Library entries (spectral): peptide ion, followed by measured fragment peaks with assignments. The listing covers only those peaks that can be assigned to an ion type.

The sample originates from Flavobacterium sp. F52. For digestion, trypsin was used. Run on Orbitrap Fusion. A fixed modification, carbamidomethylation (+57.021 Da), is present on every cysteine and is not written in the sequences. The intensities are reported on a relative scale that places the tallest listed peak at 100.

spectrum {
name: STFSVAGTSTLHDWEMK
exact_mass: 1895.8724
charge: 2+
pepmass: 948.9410
|Product m/z|height|ion|
|:---|:---|:---|
|318.146|27.7|b3-H2O|
|336.154|24.6|b3|
|405.176|100.0|b4-H2O|
|407.196|6.2|y3|
|423.192|30.5|b4|
|435.225|10.4|int(TFSV)|
|504.244|81.4|b5-H2O|
|522.254|17.4|b5|
|575.280|15.9|b6-H2O|
|593.292|31.9|b6|
|632.306|12.3|b7-H2O|
|643.798|8.9|b13-H2O²⁺|
|688.320|38.7|y12²⁺|
|708.298|9.4|y5|
|745.853|8.8|b14²⁺|
|751.348|7.4|b8|
|781.364|13.7|y14²⁺|
|781.864|15.1|y14²⁺+i|
|820.374|13.3|b9-H2O|
|845.359|32.1|y6|
|854.893|10.9|y15²⁺|
|905.420|10.5|y16²⁺|
|939.940|25.3|parent-H2O²⁺|
|940.435|37.6|parent-NH3²⁺|
|958.436|16.9|y7|
|1059.480|9.9|y8|
|1146.521|12.5|y9|
|1247.567|8.3|y10|
|1304.596|15.2|b13|
|1305.589|18.0|b13+i|
|1375.622|7.2|y12|
}
Confidence: 99%

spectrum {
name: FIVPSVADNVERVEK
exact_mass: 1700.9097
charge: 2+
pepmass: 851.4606
|Product m/z|height|ion|
|:---|:---|:---|
|261.159|13.5|b2|
|284.160|2.4|int(VPS)|
|360.228|3.7|b3|
|470.225|3.1|int(PSVAD)|
|623.323|3.0|y11²⁺|
|625.372|1.6|b6-H2O|
|660.367|2.7|y5|
|662.844|3.5|y12-H2O²⁺|
|663.338|5.0|y12-NH3²⁺|
|671.849|100.0|y12²⁺|
|721.383|26.5|y13²⁺|
|778.411|4.4|b14²⁺|
|778.916|4.6|b14²⁺+i|
|829.441|2.5|b8|
|842.948|5.0|parent-NH3²⁺|
|873.474|7.2|y7|
|1059.540|8.7|y9|
|1342.697|5.3|y12|
}
Confidence: 99%